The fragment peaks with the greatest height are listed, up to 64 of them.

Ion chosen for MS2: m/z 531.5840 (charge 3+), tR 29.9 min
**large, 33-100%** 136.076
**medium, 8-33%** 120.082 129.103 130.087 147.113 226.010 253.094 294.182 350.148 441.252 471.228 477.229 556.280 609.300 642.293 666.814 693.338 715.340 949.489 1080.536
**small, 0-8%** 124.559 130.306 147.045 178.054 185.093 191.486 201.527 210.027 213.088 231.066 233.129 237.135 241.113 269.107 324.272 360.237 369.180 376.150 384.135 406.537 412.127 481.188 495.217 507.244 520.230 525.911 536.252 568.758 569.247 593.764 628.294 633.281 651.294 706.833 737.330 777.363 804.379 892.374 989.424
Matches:
#1 YPDHMKQHDFFK, very high, 99%
Modified residues: none; Chemical formula: C74H101N19O19S; Error: +3.8 ppm; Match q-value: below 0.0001; Source protein: Green fluorescent protein (GFP, P42212); Protein's organism: Aequorea victoria
Identified fragments:
120.08 imm(F)
129.10 y1-H2O
130.09 y1-NH3
136.08 imm(Y)
147.11 y1
185.09 int. PD-CO
213.09 int. PD
233.13 a2
241.11 int. HM-CO
253.09 int. DH
269.11 int. HM
294.18 y2
350.15 int. PDH
376.15 b3
384.14 int. DHM
406.54 y9+++
441.25 y3
477.23 y11+++
481.19 int. PDHM
525.91 prec-NH3+++
556.28 y4
609.30 y9++
666.81 y10++
693.34 y5
706.83 y11-NH3++
715.34 y11++
949.49 y7
1080.54 y8

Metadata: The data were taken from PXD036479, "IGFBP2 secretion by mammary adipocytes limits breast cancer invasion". Sample species: Homo sapiens. Conditions of this sample: material: conditioned medium; extract: GFP-trap immunoprecipitation after DTBP cross-linking. For digestion, trypsin was used. Recorded with HCD fragmentation (instrument: Q Exactive HF).